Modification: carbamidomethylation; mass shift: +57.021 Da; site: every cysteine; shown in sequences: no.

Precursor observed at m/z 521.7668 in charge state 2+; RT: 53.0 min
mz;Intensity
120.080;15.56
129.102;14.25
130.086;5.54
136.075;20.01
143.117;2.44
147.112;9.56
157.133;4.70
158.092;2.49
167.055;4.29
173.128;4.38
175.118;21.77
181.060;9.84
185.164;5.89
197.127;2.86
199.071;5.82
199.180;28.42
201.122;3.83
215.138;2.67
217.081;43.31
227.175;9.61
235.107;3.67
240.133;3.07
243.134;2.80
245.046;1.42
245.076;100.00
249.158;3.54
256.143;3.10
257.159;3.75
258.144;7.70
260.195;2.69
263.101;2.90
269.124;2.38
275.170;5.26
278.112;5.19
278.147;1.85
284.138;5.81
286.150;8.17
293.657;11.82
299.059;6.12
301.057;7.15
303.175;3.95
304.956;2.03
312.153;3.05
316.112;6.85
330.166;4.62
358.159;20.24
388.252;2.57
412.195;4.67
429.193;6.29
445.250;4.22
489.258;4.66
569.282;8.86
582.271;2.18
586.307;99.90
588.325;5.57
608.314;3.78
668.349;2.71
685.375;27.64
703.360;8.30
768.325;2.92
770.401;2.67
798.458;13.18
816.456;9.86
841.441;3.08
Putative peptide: DEIVPWQR (0.99)
Chemical formula: C47H71N13O14
Mass error: -5.1 ppm
Share of listed intensity explained: 60%
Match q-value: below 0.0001
Labelled peaks: y1-NH3 at 158.092, y1 at 175.118, VP internal at 197.127, EI-CO internal at 215.138, a2 at 217.081, EI internal at 243.134, b2 at 245.076, PW-CO internal at 256.143, PW internal at 284.138, y2-NH3 at 286.150, y4++ at 293.657, y2 at 303.175, a3 at 330.166, b3 at 358.159, PWQ internal at 412.195, y3 at 489.258, y4-NH3 at 569.282, y4 at 586.307, y5-NH3 at 668.349, y5 at 685.375, y6 at 798.458

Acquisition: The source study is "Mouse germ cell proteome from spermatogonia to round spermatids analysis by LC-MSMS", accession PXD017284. The sample was obtained from Mus musculus. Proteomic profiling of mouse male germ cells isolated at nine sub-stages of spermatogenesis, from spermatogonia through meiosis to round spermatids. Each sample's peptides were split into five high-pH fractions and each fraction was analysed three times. Conditions of this sample: material: male germ cells; fraction: fraction 1. Enzyme: trypsin. Instrument: Q Exactive HF (fragmentation by HCD).